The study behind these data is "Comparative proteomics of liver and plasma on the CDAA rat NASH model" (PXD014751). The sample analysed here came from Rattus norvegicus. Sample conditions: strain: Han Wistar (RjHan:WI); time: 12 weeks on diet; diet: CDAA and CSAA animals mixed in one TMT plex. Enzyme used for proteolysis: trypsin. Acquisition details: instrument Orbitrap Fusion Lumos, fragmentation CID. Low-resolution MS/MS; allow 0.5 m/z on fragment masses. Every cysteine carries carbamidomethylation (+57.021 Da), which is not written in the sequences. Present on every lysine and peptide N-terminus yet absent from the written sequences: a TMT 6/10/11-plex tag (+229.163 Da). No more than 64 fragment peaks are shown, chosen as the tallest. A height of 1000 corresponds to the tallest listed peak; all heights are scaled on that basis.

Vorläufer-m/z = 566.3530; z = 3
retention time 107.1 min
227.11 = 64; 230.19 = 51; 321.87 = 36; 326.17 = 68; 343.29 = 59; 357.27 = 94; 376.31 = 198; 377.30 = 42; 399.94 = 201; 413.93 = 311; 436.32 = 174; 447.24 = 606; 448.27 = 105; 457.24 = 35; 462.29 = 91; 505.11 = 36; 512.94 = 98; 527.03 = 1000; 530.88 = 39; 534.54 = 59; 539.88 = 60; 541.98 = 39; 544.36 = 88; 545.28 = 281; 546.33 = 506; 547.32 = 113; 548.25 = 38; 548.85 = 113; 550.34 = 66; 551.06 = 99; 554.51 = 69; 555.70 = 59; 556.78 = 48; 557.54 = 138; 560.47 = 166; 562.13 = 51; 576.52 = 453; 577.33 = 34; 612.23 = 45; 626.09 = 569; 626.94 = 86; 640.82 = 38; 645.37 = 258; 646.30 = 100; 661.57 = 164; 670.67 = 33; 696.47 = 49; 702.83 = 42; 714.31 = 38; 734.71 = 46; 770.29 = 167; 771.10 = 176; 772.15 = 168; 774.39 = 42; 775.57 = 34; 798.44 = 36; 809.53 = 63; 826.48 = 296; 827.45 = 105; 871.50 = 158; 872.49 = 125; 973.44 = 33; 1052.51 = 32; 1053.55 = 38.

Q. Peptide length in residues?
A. Peptide length = 12 residues.

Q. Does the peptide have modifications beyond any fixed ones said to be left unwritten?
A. Modifications to report: none.

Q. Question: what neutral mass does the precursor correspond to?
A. The calculation (m/z − 1.00728) × 3 returns 1696.037 Da.

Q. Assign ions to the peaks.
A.
b5++	357.27
y1	376.31
y1 isotope	377.30
b6++	413.93
y6++	436.32
y2	447.24
y2 isotope	448.27
b2	457.24
b7++	462.29
b8++	527.03
y3	546.33
y3 isotope	547.32
precursor-H2O+++	560.47
b9++	576.52
b10++	626.09
y4	645.37
y4 isotope	646.30
b11++	661.57
y5	774.39
b6	826.48
b6 isotope	827.45
y6	871.50
b8	1052.51

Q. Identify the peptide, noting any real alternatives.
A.
- ARGQALPEVVAK (prob. 99%)

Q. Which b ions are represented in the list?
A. b2, b5, b6, b7, b8, b9, b10 and b11.

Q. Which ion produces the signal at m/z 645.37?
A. Assignment for m/z 645.37: y4, i.e. the last 4 residues (VVAK), charge 1+.